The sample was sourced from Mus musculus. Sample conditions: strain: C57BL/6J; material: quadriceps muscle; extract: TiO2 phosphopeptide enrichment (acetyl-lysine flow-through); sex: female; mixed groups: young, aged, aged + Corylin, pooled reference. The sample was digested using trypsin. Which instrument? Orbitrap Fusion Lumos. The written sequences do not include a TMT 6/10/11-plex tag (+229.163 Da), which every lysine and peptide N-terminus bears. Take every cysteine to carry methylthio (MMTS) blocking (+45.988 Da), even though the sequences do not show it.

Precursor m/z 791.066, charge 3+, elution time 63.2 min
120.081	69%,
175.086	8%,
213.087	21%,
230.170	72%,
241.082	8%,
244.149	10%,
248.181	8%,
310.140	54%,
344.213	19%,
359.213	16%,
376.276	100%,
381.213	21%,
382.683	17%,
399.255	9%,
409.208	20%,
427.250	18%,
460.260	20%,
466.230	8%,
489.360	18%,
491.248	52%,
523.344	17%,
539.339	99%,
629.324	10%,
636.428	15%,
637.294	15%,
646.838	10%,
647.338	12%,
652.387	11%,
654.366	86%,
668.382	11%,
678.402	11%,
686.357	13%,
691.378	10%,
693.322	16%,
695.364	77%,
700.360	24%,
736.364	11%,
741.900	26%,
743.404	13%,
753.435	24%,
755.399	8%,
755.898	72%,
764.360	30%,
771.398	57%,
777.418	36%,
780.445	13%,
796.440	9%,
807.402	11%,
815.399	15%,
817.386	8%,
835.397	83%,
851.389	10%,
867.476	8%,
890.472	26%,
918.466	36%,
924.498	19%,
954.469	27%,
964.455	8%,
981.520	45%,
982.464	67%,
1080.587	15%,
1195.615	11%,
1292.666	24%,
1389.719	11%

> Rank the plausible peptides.
NM(ox)W(ox)AAFPPDVGGNVDYK
Posterior probability: 90%

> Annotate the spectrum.
376.28  y1
539.34  y2
654.37  y3
835.40  b5
695.36  y11²⁺
230.17  whole tag
120.08  imm(F)
982.46  b6
771.40  b5-CH4SO
310.14  internal-PPD
491.25  b2
981.52  y7
918.47  b6-CH4SO
764.36  b4
954.47  a6
1292.67  y10
753.44  y4
700.36  b4-CH4SO
213.09  internal-PD
409.21  internal-PPDV
344.21  b1
924.50  y6
427.25  b2-CH4SO
693.32  b3
1080.59  y8
686.36  y11-H2O²⁺
647.34  y10²⁺ M+1
1389.72  y11
736.36  a4
1195.62  y9
807.40  a5
646.84  y10²⁺
629.32  b3-CH4SO
817.39  b5-H2O
964.46  b6-H2O
466.23  internal-PPDVG
867.48  y5

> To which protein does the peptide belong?
Myosin regulatory light chain 11 (Myl11, P97457), residues 138 to 154 (other genes whose proteins hold it: 1).

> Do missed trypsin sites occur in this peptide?
Missed sites: 0.

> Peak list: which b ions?
b1, b2, b3, b4, b5 and b6.